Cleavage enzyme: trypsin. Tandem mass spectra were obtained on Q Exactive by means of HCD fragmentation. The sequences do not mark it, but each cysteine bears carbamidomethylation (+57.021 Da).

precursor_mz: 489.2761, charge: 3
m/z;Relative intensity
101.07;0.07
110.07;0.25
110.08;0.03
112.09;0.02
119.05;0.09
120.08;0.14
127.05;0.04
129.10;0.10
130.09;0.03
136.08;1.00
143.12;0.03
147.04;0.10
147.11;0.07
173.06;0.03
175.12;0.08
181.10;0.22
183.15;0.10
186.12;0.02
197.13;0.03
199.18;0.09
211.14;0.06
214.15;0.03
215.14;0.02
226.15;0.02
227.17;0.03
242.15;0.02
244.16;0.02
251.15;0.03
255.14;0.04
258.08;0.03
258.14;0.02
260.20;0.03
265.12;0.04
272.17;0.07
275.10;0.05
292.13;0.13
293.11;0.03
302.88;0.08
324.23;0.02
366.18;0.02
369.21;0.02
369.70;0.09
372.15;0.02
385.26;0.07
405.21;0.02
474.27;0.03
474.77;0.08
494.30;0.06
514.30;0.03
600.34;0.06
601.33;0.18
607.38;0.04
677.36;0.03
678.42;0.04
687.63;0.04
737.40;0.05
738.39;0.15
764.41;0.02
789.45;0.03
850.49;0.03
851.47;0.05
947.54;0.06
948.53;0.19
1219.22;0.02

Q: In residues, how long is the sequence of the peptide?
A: 12 residues.

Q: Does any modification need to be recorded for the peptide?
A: Yes. Present: deamidation on Q9.

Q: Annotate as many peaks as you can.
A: [(175.12, "y1+ +R"), (272.17, "y2+ +P"), (385.26, "y3+ +I"), (514.30, "y4+ +Q[Deamidated]"), (601.33, "y5+ +S"), (738.39, "y6+ +H"), (369.70, "y6++"), (851.47, "y7+ +L"), (948.53, "y8+ +P"), (474.77, "y8++"), (292.13, "b2+ +YQ"), (405.21, "b3+ +I"), (255.14, "y2-NH3+"), (275.10, "b2-NH3+"), (183.15, "LP-CO internal"), (199.18, "IL-CO internal"), (211.14, "LP internal"), (214.15, "QI-CO internal"), (227.17, "IL internal"), (242.15, "QI internal"), (251.15, "LH internal"), (324.23, "ILP internal"), (677.36, "PLHSQ[Deamidated]I internal"), (101.07, "Q immonium"), (110.07, "H immonium"), (112.09, "R-NH3 immonium"), (136.08, "Y immonium")]

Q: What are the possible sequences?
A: {"YQILPLHSQ[Deamidated]IPR": "99%"}

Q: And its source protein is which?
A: ATP-dependent RNA helicase A (Dhx9, O70133), residues 683 to 694.